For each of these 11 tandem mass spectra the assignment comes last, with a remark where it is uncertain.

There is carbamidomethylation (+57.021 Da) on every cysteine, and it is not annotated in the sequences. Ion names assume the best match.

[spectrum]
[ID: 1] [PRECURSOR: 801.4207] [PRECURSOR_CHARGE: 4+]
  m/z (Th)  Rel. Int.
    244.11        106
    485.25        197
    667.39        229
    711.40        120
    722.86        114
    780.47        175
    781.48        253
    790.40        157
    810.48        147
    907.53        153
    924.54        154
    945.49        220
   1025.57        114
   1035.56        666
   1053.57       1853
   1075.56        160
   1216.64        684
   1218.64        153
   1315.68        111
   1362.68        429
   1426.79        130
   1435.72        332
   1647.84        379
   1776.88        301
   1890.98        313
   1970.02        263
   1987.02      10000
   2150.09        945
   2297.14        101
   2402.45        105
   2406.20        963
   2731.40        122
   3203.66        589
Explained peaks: y18 = 1987.02; b10 = 1053.57; y22-17 = 2406.20; y19 = 2150.09; b11 = 1216.64; b10-18 = 1035.56; y13 = 1362.68; y15 = 1647.84; y16 = 1776.88; y18-17 = 1970.02; b6 = 667.39; y17^2 = 945.49; y5 = 485.25; b7 = 780.47; y19^2 = 1075.56; b9 = 924.54; b13 = 1426.79; y7 = 711.40; a10 = 1025.57; b2 = 244.11
Putative peptide: GWVKPVIGSEYPLEK[hydroxyisobutyryl]AAQAHEDIIHGSGK, 40%

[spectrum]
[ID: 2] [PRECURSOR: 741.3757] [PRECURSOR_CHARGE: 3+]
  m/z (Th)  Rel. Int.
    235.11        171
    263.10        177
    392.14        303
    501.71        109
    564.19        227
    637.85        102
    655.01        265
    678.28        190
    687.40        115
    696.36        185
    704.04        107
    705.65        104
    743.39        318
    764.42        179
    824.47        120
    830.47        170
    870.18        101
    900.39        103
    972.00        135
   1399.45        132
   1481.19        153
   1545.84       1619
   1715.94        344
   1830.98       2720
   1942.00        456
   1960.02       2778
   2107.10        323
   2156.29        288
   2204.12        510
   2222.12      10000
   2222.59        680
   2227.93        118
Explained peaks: parent = 2222.12; y17 = 1960.02; y16 = 1830.98; y13 = 1545.84; y17-18 = 1942.00; y15 = 1715.94; y18 = 2107.10; b3 = 392.14; b5 = 564.19; y13-18^2 = 764.42; b2 = 263.10; a2 = 235.11; b17-18^2 = 972.00; y7 = 824.47; y6 = 687.40; y11^2 = 637.85
Putative peptide: DFEDGIGK[hydroxyisobutyryl]ELHAHLLAQDK, 85%
Precursor error: +1.7 ppm
Matched intensity: 85%
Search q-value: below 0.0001
Source protein: Carnitine O-palmitoyltransferase 2, mitochondrial (Cpt2, Q3UDA8)
Residues: 86-104
Order not fixed by the main ion series: G7-K8, E9-A12, L14-K19

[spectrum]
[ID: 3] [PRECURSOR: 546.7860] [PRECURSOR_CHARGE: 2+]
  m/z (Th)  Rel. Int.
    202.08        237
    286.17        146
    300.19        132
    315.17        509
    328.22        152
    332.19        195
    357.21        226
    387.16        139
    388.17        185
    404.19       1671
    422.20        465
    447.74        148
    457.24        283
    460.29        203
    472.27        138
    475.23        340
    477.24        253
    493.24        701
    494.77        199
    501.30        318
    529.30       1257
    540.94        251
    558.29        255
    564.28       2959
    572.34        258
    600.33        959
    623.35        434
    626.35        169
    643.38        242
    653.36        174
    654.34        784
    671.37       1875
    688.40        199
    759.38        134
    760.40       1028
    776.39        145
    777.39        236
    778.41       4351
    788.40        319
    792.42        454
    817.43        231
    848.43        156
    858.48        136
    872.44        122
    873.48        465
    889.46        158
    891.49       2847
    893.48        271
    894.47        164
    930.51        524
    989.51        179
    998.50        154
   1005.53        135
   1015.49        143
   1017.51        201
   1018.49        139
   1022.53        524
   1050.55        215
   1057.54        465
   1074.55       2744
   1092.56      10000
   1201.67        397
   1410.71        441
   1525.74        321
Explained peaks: parent = 1092.56; y7 = 778.41; y8 = 891.49; int. NLSK[hydroxyisobutyryl] = 529.30; y7-18 = 760.40; b3 = 315.17; y8-18 = 873.48; y5 = 477.24; b2 = 202.08; y9 = 1005.53
Putative peptide: SNLSK[hydroxyisobutyryl]GTGSR, 25% / SNLK[hydroxyisobutyryl]SGTGSR, 10%
The peaks leave doubt about the order of one residue pair.

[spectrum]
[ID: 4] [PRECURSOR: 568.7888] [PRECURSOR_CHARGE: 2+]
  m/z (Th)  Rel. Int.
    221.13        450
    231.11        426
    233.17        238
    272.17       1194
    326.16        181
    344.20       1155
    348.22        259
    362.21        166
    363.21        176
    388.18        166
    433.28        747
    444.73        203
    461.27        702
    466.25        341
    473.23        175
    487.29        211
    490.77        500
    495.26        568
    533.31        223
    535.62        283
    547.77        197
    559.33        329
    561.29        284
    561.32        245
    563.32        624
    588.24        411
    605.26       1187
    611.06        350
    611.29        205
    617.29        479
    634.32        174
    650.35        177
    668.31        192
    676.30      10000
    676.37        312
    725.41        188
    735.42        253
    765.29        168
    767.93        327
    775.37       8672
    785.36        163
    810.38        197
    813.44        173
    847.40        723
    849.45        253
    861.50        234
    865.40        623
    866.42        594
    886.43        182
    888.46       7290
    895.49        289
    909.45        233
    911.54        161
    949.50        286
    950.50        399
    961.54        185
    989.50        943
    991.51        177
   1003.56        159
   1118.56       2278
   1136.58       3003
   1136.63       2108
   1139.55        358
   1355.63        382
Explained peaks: y5 = 676.30; y6 = 775.37; y7 = 888.46; y2 = 272.17; y4 = 605.26; b3-18 = 344.20; y8 = 989.50; b7-18 = 847.40; b4 = 461.27; b7 = 865.40; y8^2 = 495.26; a2 = 221.13; y4-17 = 588.24; y7^2 = 444.73; b3 = 362.21
Putative peptide: FTLVAW[Dioxidation]DPR, 90%
Precursor error: -2.8 ppm
Matched intensity: 63%
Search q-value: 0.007
Source protein: Serine hydrolase BPHL (Bphl, Q8R164)
Residues: 89-97
Order not fixed by the main ion series: W6-D7, P8-R9

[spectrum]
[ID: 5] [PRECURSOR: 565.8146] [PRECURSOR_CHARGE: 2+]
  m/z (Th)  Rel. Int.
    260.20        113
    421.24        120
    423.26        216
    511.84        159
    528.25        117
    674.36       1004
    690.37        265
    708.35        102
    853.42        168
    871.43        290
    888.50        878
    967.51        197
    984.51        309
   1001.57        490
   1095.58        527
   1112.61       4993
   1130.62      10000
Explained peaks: parent = 1130.62; y5 = 674.36; y6 = 888.50; y7 = 1001.57; b7 = 984.51; b6 = 871.43; b5-18 = 690.37; y3 = 423.26; b6-18 = 853.42; int. NHYL = 528.25; y2 = 260.20
Putative peptide: ELK[hydroxyisobutyryl]NHYLK, 90%
Precursor error: +1.3 ppm
Matched intensity: 69%
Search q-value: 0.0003
Source protein: Long-chain-fatty-acid--CoA ligase 4 (Acsl4, Q9QUJ7)
Residues: 695-702
Order not fixed by the main ion series: N4-H5

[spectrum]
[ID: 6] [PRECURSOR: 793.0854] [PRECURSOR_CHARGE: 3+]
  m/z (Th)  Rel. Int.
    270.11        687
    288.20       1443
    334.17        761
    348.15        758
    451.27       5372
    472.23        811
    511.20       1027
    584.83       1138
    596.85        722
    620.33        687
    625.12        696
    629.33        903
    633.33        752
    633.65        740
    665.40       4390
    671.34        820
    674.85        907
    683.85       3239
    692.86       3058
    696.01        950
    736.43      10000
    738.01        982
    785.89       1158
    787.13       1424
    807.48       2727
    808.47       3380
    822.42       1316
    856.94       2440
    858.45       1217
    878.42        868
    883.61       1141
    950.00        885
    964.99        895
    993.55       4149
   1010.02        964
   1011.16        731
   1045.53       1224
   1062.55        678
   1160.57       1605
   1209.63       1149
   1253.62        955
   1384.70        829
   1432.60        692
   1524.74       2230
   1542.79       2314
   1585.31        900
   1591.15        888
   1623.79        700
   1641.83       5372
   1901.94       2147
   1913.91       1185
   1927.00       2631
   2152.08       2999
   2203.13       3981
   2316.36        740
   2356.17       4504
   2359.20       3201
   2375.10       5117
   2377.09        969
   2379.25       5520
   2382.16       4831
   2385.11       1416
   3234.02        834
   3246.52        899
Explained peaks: y5 = 736.43; y3 = 451.27; b14 = 1641.83; y4 = 665.40; y7 = 993.55; b18 = 2203.13; b12-18^2 = 683.85; b12^2 = 692.86; y6 = 807.48; b16 = 1927.00; b15^2 = 856.94; y2 = 288.20; b17^2 = 1045.53; b13^2 = 785.89; y9 = 1209.63; b10^2 = 584.83; b12 = 1384.70; b14-18 = 1623.79
Putative peptide: LIILEHYSQASEWAAK[hydroxyisobutyryl]YIR, 40%

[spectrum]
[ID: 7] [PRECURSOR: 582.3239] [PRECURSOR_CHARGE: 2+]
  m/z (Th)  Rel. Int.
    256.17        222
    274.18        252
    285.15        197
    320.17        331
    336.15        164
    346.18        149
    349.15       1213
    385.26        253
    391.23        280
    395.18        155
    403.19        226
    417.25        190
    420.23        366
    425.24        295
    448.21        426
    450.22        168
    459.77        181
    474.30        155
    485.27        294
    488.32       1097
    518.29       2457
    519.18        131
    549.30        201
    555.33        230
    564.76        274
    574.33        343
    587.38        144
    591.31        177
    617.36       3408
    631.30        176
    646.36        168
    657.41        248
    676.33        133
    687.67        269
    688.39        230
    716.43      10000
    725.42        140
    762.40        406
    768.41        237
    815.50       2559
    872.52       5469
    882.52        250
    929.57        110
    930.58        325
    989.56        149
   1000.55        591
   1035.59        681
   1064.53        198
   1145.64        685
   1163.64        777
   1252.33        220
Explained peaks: y5 = 716.43; y7 = 872.52; y4 = 617.36; y6 = 815.50; y8^2 = 518.29; b4 = 349.15; y3 = 488.32; parent = 1163.64; y8 = 1035.59; b5 = 448.21; a5 = 420.23; y2 = 274.18; b7 = 676.33
Putative peptide: GAYGVVEK[hydroxyisobutyryl]VR, 90%
Precursor error: -1.2 ppm
Matched intensity: 76%
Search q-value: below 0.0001
Source protein: Dual specificity mitogen-activated protein kinase kinase 3 (Map2k3, O09110)
Residues: 73-82
Order not fixed by the main ion series: G1-A2, V9-R10

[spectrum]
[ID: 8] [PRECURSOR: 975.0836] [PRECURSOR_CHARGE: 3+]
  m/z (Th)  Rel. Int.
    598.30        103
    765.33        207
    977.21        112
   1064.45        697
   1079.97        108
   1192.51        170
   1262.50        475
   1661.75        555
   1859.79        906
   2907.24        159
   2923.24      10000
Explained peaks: parent = 2923.24; b14 = 1859.79; y9 = 1064.45; y14 = 1661.75; b9 = 1262.50; y6 = 765.33; y10 = 1192.51; b17^2 = 1079.97; int. PPFQQ = 598.30
Putative peptide: SFCHEEK[hydroxyisobutyryl]EEPPFQQPSDPEGCFR, 30%

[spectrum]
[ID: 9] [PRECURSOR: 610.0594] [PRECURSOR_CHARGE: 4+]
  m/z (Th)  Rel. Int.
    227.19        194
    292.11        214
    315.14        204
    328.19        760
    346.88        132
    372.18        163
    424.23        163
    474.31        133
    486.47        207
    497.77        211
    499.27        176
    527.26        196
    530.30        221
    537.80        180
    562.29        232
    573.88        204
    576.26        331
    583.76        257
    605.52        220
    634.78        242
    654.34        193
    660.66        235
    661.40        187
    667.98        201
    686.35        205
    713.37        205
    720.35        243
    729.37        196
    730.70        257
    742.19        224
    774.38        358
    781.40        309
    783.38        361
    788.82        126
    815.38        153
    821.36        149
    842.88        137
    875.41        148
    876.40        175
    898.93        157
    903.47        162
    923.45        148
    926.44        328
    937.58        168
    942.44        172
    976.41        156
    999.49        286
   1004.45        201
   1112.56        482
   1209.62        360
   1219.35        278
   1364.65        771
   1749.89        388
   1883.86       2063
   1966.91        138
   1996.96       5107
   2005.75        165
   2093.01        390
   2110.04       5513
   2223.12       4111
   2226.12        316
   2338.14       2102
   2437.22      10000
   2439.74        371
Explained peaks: parent = 2437.22; y17 = 2110.04; y16 = 1996.96; y18 = 2223.12; y19 = 2338.14; y15 = 1883.86; y10 = 1364.65; b3 = 328.19; y17-17 = 2093.01; int. K[hydroxyisobutyryl]FEA = 562.29; y4 = 527.26; int. HK[hydroxyisobutyryl]F = 499.27; y15^2 = 942.44; y14^2 = 898.93
Putative peptide: VDILISGHTHK[hydroxyisobutyryl]FEAFEHENK, 35% / VDILISGHTHKFEAFEHENK[hydroxyisobutyryl], 5%
Localization is not certain.

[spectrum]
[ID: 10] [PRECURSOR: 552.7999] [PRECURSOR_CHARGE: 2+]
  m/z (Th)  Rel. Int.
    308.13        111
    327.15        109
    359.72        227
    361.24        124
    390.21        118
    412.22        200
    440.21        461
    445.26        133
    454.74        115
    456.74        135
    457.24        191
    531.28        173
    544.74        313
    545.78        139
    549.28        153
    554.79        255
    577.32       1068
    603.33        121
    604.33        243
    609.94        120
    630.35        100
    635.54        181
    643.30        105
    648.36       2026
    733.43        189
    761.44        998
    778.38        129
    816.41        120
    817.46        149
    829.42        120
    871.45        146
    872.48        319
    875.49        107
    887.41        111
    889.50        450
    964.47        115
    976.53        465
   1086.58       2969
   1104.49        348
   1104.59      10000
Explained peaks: parent = 1104.59; y5 = 648.36; y4 = 577.32; y6 = 761.44; y8 = 976.53; b4-17 = 440.21; y7 = 889.50; y7-17 = 872.48; b4 = 457.24; y7^2 = 445.26; y2 = 361.24; b6 = 643.30; y5-18 = 630.35
Putative peptide: QSQLADTK[hydroxyisobutyryl]K, 75% / QSQLADTKK[hydroxyisobutyryl], 15%
Localization is not certain.
Source protein: Myosin-10 (Myh10, Q61879)
Residues: 1370-1378

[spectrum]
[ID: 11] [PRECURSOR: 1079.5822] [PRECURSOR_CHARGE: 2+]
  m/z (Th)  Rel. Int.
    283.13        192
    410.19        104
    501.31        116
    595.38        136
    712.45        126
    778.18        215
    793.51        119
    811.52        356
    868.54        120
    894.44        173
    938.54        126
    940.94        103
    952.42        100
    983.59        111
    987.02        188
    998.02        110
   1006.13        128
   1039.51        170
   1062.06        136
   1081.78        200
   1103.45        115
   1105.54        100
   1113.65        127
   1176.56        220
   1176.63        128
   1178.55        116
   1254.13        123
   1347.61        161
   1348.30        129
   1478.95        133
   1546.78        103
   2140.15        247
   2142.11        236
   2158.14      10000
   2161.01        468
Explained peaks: b7 = 811.52; y11 = 1176.56; y8 = 894.44; y13 = 1347.61; b5-18 = 595.38; b6 = 712.45; b8 = 868.54; b7-18 = 793.51; y5-18 = 501.31; b19-17^2 = 998.02
Putative peptide: SVK[hydroxyisobutyryl]VIVVGNPANTNCLTASK, 35%

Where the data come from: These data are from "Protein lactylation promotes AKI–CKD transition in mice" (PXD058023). The sample under study is from Mus musculus. The sample was digested using trypsin. MS/MS acquired on timsTOF Pro. Charge deconvolution was applied to those fragments whose charge was readable.